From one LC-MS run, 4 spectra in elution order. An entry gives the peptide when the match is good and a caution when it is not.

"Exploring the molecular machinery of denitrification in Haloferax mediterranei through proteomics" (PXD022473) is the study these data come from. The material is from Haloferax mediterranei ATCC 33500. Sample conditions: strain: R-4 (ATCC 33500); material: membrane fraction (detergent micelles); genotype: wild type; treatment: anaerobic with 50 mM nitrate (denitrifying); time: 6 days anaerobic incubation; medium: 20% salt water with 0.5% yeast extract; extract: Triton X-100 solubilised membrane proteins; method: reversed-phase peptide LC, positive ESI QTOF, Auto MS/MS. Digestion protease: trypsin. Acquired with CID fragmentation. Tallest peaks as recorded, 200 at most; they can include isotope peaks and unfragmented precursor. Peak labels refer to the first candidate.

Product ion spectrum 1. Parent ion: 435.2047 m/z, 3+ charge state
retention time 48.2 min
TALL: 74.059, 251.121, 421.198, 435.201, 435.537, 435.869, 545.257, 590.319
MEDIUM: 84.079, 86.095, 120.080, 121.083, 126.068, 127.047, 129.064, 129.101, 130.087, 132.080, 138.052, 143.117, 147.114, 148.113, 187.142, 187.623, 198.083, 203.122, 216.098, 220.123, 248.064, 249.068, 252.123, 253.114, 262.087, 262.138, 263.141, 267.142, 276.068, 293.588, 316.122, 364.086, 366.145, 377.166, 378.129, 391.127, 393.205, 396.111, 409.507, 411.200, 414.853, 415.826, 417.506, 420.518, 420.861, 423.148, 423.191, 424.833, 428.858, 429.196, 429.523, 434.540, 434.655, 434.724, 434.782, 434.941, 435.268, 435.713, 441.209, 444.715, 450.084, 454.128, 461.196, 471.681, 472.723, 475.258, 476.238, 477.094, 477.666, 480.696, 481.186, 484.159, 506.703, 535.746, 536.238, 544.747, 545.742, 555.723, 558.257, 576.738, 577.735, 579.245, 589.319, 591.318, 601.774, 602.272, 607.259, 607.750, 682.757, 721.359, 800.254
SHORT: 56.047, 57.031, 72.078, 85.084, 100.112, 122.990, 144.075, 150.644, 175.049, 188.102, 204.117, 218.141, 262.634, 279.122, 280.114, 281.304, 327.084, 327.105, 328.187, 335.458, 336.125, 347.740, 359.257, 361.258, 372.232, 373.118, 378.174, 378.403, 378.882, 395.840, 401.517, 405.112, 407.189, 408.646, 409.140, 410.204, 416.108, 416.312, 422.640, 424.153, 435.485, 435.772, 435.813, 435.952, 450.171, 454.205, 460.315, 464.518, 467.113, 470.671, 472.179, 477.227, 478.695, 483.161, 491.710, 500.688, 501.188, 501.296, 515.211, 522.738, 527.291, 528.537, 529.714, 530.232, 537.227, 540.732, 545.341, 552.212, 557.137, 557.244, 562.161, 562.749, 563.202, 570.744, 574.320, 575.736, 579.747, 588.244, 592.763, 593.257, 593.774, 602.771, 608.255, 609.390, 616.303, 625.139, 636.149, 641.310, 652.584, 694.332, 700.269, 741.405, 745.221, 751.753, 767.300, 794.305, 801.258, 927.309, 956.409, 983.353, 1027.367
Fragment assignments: nothing assigned
Interpretation: no confident match
Neutral mass: 1302.592 Da

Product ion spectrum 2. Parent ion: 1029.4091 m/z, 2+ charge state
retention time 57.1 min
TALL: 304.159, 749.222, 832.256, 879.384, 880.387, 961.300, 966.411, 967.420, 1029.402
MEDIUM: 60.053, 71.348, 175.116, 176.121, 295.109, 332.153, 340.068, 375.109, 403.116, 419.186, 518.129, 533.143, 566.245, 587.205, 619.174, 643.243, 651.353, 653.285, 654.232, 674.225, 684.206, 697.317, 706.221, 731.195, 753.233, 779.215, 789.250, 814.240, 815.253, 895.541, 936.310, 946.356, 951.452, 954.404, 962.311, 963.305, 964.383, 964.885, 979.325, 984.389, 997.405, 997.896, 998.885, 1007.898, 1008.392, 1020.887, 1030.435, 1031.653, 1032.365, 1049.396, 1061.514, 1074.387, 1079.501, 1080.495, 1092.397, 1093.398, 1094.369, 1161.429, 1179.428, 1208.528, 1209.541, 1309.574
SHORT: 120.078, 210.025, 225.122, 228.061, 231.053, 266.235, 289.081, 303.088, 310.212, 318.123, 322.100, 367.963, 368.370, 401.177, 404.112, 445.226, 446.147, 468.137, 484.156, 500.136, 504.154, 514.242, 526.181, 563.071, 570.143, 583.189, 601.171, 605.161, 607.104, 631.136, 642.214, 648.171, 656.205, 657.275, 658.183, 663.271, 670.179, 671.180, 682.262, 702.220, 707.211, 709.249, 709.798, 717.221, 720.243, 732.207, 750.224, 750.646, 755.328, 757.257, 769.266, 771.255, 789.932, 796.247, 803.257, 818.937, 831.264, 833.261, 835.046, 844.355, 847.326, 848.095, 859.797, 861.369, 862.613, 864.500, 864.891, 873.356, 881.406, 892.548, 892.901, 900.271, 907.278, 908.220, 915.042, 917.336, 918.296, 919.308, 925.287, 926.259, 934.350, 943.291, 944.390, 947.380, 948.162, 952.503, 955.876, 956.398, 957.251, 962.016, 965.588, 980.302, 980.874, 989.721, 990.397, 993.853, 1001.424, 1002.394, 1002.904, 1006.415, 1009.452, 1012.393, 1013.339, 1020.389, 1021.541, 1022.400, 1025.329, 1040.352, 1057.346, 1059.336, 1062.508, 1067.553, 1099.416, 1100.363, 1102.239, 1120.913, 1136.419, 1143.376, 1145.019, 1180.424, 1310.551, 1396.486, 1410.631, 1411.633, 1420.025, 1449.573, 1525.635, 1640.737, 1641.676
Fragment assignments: 175.116 -> y1 +R | 304.159 -> y2 +E | 419.186 -> y3 +D | 566.245 -> y4 +F | 653.285 -> y5 +S | 879.384 -> y7 +PE | 966.411 -> y8 +S | 1079.501 -> y9 +L | 1208.528 -> y10 +E | 1309.574 -> y11 +T | 1410.631 -> y12 +T | 1525.635 -> y13 +D | 964.383 -> y17++ | 303.088 -> b3 +[+43.0058]-SDG | 533.143 -> b5 +DD | 648.171 -> b6 +D | 749.222 -> b7 +T | 979.325 -> b9 +TE | 1092.397 -> b10 +L | 1179.428 -> b11 +S | 401.177 -> y3-H2O | 861.369 -> y7-H2O | 697.317 -> y12-NH3++ | 955.876 -> y17-NH3++ | 228.061 -> b2-H2O | 731.195 -> b7-H2O | 832.256 -> b8-H2O | 961.300 -> b9-H2O | 1074.387 -> b10-H2O | 1161.429 -> b11-H2O | 1020.389 -> precursor-H2O++ | 1020.887 -> precursor-NH3++ | 1029.402 -> precursor++ | 445.226 -> int TTEL | 120.078 -> imm F | 750.224 -> b7 isotope | 833.261 -> b8-H2O isotope | 880.387 -> y7 isotope | 962.311 -> b9-H2O isotope | 964.885 -> y17++ isotope | 967.420 -> y8 isotope | 1093.398 -> b10 isotope | 1180.424 -> b11 isotope | 1209.541 -> y10 isotope | 1411.633 -> y12 isotope
Interpretation: [+43.0058]-SDGDDDTTELSPESFDER
Reliability: 85%
From protein: HEAT repeat domain-containing protein (HFX_1018, I3R3C6); Neutral mass: 2056.804 Da

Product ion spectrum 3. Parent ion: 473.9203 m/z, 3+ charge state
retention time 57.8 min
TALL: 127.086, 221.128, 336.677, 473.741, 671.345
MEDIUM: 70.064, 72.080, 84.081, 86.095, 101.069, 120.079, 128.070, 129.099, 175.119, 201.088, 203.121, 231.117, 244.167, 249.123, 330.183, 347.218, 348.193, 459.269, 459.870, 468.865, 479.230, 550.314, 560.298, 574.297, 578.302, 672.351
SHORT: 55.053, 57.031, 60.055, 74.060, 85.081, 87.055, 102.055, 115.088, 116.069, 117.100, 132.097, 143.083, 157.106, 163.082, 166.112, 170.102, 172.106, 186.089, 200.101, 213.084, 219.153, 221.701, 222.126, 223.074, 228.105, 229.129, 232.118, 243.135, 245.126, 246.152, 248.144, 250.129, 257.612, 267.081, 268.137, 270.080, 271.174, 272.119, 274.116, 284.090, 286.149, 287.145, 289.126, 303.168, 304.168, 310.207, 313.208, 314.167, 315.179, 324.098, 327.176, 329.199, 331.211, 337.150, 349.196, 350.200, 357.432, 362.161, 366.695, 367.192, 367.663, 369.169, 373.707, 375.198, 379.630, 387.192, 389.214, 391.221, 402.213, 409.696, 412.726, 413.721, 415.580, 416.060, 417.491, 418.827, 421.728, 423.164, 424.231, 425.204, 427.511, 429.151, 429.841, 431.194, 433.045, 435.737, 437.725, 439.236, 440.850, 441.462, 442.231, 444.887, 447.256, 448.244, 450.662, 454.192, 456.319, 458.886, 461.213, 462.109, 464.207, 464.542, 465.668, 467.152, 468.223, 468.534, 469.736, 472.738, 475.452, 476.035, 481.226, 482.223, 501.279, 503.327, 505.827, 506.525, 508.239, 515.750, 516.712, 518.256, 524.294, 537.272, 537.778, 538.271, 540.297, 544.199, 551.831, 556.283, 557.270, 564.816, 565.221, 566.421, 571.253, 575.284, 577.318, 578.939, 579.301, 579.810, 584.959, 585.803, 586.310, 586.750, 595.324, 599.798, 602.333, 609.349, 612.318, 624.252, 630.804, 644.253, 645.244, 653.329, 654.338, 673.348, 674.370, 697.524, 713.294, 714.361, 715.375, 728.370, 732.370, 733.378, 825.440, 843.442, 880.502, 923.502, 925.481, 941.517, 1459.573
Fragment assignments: 175.119 -> y1 +R | 459.269 -> y4 +GVQ | 574.297 -> y5 +D | 671.345 -> y6 +P | 421.728 -> y7++ +K[+43.0058] | 941.517 -> y8 +V | 586.310 -> y10++ +VM | 249.123 -> b2 +TF | 348.193 -> b3 +V | 479.230 -> b4 +M | 578.302 -> b5 +V | 375.198 -> b6++ +K[+43.0058] | 286.149 -> y2-NH3 | 556.283 -> y5-H2O | 557.270 -> y5-NH3 | 653.329 -> y6-H2O | 327.176 -> y6-H2O++ | 412.726 -> y7-H2O++ | 923.502 -> y8-H2O | 577.318 -> y10-H2O++ | 231.117 -> b2-H2O | 330.183 -> b3-H2O | 560.298 -> b5-H2O | 732.370 -> b6-NH3 | 366.695 -> b6-NH3++ | 74.060 -> a1 | 221.128 -> a2 | 70.064 -> imm P | 72.080 -> imm V | 120.079 -> imm F | 232.118 -> b2-H2O isotope | 250.129 -> b2 isotope | 349.196 -> b3 isotope | 579.301 -> b5 isotope | 672.351 -> y6 isotope | 733.378 -> b6-NH3 isotope
Interpretation: TFVMVK[+43.0058]PDGVQR
Reliability: 90%
From protein: Nucleoside diphosphate kinase (ndk, I3R868); Neutral mass: 1418.739 Da

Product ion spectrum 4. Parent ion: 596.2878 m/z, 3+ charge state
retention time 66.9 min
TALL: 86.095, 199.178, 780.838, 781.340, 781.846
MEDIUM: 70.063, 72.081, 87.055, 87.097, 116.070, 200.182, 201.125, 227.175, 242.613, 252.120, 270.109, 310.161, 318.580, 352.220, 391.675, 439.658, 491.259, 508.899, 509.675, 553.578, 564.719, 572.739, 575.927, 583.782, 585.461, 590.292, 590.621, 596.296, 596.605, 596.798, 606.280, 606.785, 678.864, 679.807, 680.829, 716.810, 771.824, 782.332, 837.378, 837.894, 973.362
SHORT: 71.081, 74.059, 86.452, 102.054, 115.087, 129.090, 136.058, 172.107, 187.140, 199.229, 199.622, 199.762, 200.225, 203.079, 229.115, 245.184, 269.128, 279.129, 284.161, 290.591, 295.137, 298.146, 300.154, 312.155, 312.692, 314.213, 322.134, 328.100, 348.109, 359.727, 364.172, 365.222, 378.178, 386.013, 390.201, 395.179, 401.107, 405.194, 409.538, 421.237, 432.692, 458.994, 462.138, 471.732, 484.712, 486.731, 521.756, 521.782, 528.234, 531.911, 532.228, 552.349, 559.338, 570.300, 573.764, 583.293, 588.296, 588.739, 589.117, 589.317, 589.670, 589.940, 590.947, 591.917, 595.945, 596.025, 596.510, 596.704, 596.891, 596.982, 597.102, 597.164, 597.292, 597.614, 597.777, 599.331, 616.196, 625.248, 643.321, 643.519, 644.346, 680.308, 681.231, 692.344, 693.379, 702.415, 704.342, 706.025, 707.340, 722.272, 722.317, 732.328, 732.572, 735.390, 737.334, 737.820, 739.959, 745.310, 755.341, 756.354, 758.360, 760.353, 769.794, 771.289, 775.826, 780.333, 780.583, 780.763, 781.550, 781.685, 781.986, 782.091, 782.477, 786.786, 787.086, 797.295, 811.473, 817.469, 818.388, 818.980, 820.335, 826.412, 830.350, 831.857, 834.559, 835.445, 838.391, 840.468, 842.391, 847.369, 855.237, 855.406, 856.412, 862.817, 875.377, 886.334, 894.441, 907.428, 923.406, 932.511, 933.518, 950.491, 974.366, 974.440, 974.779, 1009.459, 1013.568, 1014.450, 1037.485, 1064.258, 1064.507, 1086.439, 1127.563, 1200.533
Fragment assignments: 390.201 -> y4 | 491.259 -> y5 +T | 782.332 -> y8 +GD[+21.9819]P | 391.675 -> y8++ | 606.280 -> y12++ | 679.807 -> y13++ +F | 737.334 -> y14++ +D | 780.838 -> y15++ +S | 837.378 -> y16++ +I | 227.175 -> b2 +II | 314.213 -> b3 +S | 707.340 -> b6 +DFM | 570.300 -> y6-H2O | 771.824 -> y15-H2O++ | 199.178 -> a2 | 590.292 -> precursor-H2O+++ | 590.621 -> precursor-NH3+++ | 201.125 -> int IS | 70.063 -> imm P | 74.059 -> imm T | 86.095 -> imm L/I | 606.785 -> y12++ isotope | 680.308 -> y13++ isotope | 781.340 -> y15++ isotope | 781.846 -> y15++ 2nd isotope
Interpretation: IISDFMIQGGDPTGTGR + a sodium ion in place of a proton (+21.982 Da) (site open)
Reliability: 90%
From protein: peptidylprolyl isomerase (ppiB, I3R6V1); Neutral mass: 1785.842 Da